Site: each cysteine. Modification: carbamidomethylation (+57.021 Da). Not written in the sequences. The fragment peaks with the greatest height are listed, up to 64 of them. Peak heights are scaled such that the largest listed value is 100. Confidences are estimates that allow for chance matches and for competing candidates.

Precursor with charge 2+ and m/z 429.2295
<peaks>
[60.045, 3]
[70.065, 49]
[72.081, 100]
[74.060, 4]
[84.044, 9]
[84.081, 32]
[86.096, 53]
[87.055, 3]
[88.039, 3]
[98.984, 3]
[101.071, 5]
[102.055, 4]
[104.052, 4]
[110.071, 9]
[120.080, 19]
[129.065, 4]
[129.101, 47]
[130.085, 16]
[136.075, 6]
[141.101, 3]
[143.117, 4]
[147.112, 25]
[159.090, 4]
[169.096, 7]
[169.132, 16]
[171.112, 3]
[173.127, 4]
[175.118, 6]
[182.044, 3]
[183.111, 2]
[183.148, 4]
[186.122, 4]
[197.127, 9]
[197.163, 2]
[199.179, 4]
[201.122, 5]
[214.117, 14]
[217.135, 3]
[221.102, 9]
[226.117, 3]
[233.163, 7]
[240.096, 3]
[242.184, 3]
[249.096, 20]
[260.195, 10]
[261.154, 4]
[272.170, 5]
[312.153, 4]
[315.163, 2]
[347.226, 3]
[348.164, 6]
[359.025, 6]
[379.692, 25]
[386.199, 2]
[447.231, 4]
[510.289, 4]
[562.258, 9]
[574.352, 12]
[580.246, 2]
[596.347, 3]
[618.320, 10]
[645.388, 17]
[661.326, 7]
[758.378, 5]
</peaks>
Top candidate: VPVDWNK (confidence 90%) / [Gln->pyro-Glu]-QHVYSLK (confidence 5%)
Modified residues: none | Formula: C40H60N10O11 | Monoisotopic mass: 856.4443 Da | Precursor mass error: +0.2 ppm | Intensity explained: 53% | Measured neutral mass: 856.444 Da | Residues whose order the peaks leave open: none
Identified fragments (first sequence): [(147.112, "y1"), (261.154, "y2"), (447.231, "y3"), (562.258, "y4"), (661.326, "y5"), (758.378, "y6"), (379.692, "y6(2+)"), (197.127, "b2"), (129.101, "y1-H2O"), (130.085, "y1-NH3"), (169.132, "a2"), (312.153, "internal PVD"), (70.065, "imm P"), (72.081, "imm V"), (84.081, "imm K-NH3"), (87.055, "imm N"), (88.039, "imm D"), (159.090, "imm W")]

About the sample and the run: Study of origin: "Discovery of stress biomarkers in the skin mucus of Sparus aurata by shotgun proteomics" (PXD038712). Sample: Sparus aurata. Experimental condition: material: skin mucus; treatment: hypoxia. Digestion protease: trypsin. Note that the instrument was Q Exactive.